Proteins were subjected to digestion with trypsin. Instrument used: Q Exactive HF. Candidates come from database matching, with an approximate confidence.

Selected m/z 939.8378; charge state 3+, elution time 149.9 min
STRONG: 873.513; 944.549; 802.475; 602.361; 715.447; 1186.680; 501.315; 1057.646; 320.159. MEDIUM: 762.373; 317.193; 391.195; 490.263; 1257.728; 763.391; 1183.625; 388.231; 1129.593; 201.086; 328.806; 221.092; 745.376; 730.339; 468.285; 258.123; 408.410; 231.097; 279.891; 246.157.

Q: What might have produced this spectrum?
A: YGVAVGNTPGVLTETTAELAASLTLAAAR, 0.99

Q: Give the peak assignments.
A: internal AE (201.086), b2 (221.092), internal TE (231.097), y2 (246.157), y3 (317.193), b3 (320.159), y4 (388.231), b4 (391.195), b5 (490.263), y5 (501.315), y6 (602.361), y7 (715.447), b8 (762.373), y8 (802.475), y9 (873.513), y10 (944.549), y11 (1057.646), y12 (1186.680), y13 (1257.728)

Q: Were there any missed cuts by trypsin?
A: Count: 0.

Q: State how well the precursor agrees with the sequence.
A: theoretical_mz=939.8379; error=-0.1 ppm.

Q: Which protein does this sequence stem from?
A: glycerate dehydrogenase (LOC547640, B0M1A3), residues 108 to 136 (other genes whose proteins hold it: 1).

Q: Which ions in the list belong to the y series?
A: y2, y3, y4, y5, y6, y7, y8, y9, y10, y11, y12 and y13.